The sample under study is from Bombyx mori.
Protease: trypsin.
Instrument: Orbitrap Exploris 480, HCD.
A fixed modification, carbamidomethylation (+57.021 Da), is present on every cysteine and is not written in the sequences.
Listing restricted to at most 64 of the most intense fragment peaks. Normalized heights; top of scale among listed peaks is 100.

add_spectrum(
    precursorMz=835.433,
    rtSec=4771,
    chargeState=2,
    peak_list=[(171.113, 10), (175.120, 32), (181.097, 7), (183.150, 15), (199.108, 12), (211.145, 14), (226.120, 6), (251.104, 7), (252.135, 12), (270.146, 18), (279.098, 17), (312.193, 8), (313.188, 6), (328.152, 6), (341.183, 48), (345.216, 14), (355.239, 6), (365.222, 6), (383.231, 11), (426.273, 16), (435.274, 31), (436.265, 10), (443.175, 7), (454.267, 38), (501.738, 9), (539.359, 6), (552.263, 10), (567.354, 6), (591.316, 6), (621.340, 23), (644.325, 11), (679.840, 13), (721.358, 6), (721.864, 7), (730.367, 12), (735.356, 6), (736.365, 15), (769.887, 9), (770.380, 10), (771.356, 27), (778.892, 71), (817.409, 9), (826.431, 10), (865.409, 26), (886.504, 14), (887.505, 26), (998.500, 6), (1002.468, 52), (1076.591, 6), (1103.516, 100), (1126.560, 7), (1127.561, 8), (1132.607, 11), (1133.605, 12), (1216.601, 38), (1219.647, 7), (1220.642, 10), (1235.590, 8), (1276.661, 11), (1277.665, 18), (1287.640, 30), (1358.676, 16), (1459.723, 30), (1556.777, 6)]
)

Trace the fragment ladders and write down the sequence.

Charge 2+ and m/z 835.433 put the neutral mass of the precursor at 1668.851 Da.

y series | from C-terminus | start H2O + H+ (19.018):
y1 175.120: +156.102 = R
y3 435.274: +260.154 = possibly F + L/I (order not shown)
y(n) 621.340: +186.066 = possibly W, or A + D, or E + G (order not shown)
y(n) 736.365: +115.025 = D
y(n) 865.409: +129.044 = E
y(n) 1002.468: +137.059 = H
y(n) 1103.516: +101.048 = T
y(n) 1216.601: +113.085 = L/I
y(n) 1287.640: +71.039 = A
y(n) 1358.676: +71.036 = A
y(n) 1459.723: +101.047 = T
y(n) 1556.777: +97.054 = P
From: last y ion; to: whole peptide (MH+); difference: 113.08 = L/I

b series read N-terminus first; origin at a proton (1.007):
b2 211.145: +210.138 = possibly L/I + P (order not shown)
b3 312.193: +101.048 = T
b4 383.231: +71.038 = A
b5 454.267: +71.036 = A
b6 567.354: +113.087 = L/I
b(n) 1235.590: +668.236 = a gap, not read here
Last b -> MH+ - H2O (whole peptide): 416.26 = a gap, not read here

These singly charged ions give only part of the sequence: LPTAALTHED<186.066><260.154>R. I and L are not distinguished.

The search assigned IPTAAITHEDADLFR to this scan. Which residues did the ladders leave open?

Gap 186.066 -> AD (186.064)
Gap 260.154 -> LF (260.152)
Total: 1668.847 Da calculated, 1668.851 Da from the precursor.

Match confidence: 0.99
Annotation:
1103.52 → y9
778.89 → y14^2+
1002.47 → y8
341.18 → internal-PTAA
1216.60 → y10
454.27 → b5
175.12 → y1
435.27 → y3
1287.64 → y11
1459.72 → y13
865.41 → y7
621.34 → y5
270.15 → internal-PTA
1358.68 → y12
426.27 → a5
736.37 → y6
183.15 → a2
211.15 → b2
679.84 → y12^2+
730.37 → y13^2+
252.14 → internal-PTA-H2O
199.11 → internal-PT
383.23 → b4
644.33 → y11^2+
552.26 → y9^2+
826.43 → prec-H2O^2+
770.38 → y14-NH3^2+
171.11 → internal-PT-CO
501.74 → y8^2+
769.89 → y14-H2O^2+
312.19 → b3
1235.59 → b12
181.10 → internal-PT-H2O
721.86 → y13-H2O^2+ isotope
721.36 → y13-H2O^2+
539.36 → a6
365.22 → b4-H2O
567.35 → b6
1556.78 → y14